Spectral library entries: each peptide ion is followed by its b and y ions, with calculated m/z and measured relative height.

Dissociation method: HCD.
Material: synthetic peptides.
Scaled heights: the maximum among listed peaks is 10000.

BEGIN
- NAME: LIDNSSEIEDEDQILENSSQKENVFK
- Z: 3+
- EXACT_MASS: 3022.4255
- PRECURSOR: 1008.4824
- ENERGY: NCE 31
peak_mz;abundance;Annotation
147.113;2544;y(1)
197.128;416;y(3)++
227.175;10000;b(2)
294.181;9512;y(2)
342.202;5562;b(3)
393.250;2140;y(3)
456.245;1780;b(4)
490.264;459;y(8)++
507.293;3821;y(4)
543.277;2737;b(5)
590.801;971;y(10)++
636.335;3650;y(5)
655.323;1243;y(11)++
711.865;1344;y(12)++
759.352;950;b(7)
764.430;2812;y(6)
768.407;787;y(13)++
832.436;1373;y(14)++
872.436;853;b(8)
889.950;775;y(15)++
892.489;773;y(7)
954.471;1477;y(16)++
979.521;2112;y(8)
1011.984;2188;y(17)++
1066.553;2578;y(9)
1076.506;3149;y(18)++
1133.048;3154;y(19)++
1180.596;4895;y(10)
1197.569;1393;y(20)++
1241.085;1704;y(21)++
1284.601;1006;y(22)++
1309.638;5073;y(11)
1341.622;569;y(23)++
1399.136;1221;y(24)++
1422.722;6245;y(12)
1535.806;2081;y(13)
1663.865;587;y(14)
END

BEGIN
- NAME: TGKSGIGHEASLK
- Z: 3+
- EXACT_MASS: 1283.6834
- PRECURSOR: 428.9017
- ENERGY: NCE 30
peak_mz;abundance;Annotation
147.113;6401;y(1)
159.076;2025;b(2)
260.197;1198;y(2)
287.171;1105;b(3)
342.687;3760;y(6)++
347.229;1080;y(3)
369.698;1978;b(8)++
371.198;3057;y(7)++
374.203;950;b(4)
418.266;3044;y(4)
427.740;1173;y(8)++
431.225;777;b(5)
434.220;3411;b(9)++
456.251;2434;y(9)++
469.738;2455;b(10)++
499.767;10000;y(10)++
513.254;2942;b(11)++
544.309;689;b(6)
547.309;5381;y(5)
563.814;2678;y(11)++
569.796;881;b(12)++
592.325;2913;y(12)++
601.330;1544;b(7)
684.367;1504;y(6)
738.389;461;b(8)
741.389;4038;y(7)
854.473;269;y(8)
867.432;414;b(9)
911.495;800;y(9)
938.469;225;b(10)
998.527;1619;y(10)
1025.501;362;b(11)
END

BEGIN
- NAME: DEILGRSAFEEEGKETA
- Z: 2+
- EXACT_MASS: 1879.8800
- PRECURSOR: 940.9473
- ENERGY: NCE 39
peak_mz;abundance;Annotation
191.103;1340;y(2)
245.077;10000;b(2)
358.161;2949;b(3)
448.240;781;y(4)
471.245;617;b(4)
505.262;679;y(5)
684.367;1111;b(6)
771.400;716;b(7)
842.437;643;b(8)
845.900;2311;b(15)++
989.505;1271;b(9)
1118.548;3062;b(10)
1247.590;2263;b(11)
1376.633;1122;b(12)
1433.654;804;b(13)
END

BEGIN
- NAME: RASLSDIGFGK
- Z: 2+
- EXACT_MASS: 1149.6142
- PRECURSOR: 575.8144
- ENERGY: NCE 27
peak_mz;abundance;Annotation
147.113;2264;y(1)
204.134;7305;y(2)
228.146;130;b(2)
315.178;127;b(3)
315.664;56;b(6)++
351.203;2418;y(3)
372.206;323;b(7)++
400.717;683;b(8)++
408.224;2864;y(4)
428.262;258;b(4)
474.251;161;b(9)++
502.762;280;b(10)++
515.294;321;b(5)
521.308;8110;y(5)
630.321;10000;b(6)
636.335;188;y(6)
723.367;202;y(7)
743.405;1541;b(7)
800.426;3257;b(8)
836.451;54;y(8)
947.495;3230;b(9)
994.520;265;y(10)
1004.516;1810;b(10)
END

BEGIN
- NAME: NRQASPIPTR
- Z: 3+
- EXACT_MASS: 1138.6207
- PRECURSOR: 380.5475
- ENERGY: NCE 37
peak_mz;abundance;Annotation
175.119;4670;y(1)
187.113;401;y(3)++
200.109;649;b(3)++
235.627;208;b(4)++
271.151;1866;b(2)
276.167;968;y(2)
279.143;359;b(5)++
327.670;171;b(6)++
371.216;529;y(7)++
373.219;10000;y(3)
399.210;2808;b(3)
470.247;2498;b(4)
486.303;552;y(4)
513.296;166;y(9)++
557.279;4280;b(5)
583.356;2499;y(5)
670.388;76;y(6)
767.416;53;b(7)
END